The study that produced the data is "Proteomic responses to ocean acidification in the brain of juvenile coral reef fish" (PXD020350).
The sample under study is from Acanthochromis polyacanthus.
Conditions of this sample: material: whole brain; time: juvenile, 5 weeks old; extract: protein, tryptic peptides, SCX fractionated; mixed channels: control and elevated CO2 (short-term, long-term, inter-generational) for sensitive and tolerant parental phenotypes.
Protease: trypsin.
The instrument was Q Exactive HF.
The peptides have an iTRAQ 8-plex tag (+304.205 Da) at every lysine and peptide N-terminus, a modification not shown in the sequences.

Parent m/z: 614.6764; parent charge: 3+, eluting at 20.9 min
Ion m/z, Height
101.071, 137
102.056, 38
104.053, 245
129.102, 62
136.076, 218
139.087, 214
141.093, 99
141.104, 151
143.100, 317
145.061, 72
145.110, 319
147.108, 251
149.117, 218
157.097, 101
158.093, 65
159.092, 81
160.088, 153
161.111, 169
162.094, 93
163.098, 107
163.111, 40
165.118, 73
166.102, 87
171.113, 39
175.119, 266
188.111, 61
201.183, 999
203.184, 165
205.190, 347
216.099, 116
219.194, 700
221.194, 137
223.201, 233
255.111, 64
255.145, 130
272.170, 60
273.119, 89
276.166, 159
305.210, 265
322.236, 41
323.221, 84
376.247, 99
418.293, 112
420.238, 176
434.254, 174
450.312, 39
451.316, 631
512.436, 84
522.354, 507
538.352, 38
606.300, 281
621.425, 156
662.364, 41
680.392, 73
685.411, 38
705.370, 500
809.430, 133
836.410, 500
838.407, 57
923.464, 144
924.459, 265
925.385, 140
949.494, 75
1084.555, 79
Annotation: 451.316 [y1], 522.354 [y2], 705.370 [b4], 836.410 [b5], 606.300 [b3], 305.210 [tag ion], 104.053 [immonium M], 434.254 [b1], 621.425 [y3], 101.071 [immonium Q], 273.119 [int(GSQ)], 949.494 [b6], 102.056 [immonium E]
Peptide: EGDVMIGSQVAK 99%
Elemental formula: C65[13C]14H136N20[15N]2O25S; Precursor mass error: -5.7 ppm; Bond coverage: 8 of 11; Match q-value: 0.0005; Protein match: 15-oxoprostaglandin 13-reductase (A0A3Q1EWD0); Location: 59-70; Order not shown by the fragments: G2-D3, G7-Q9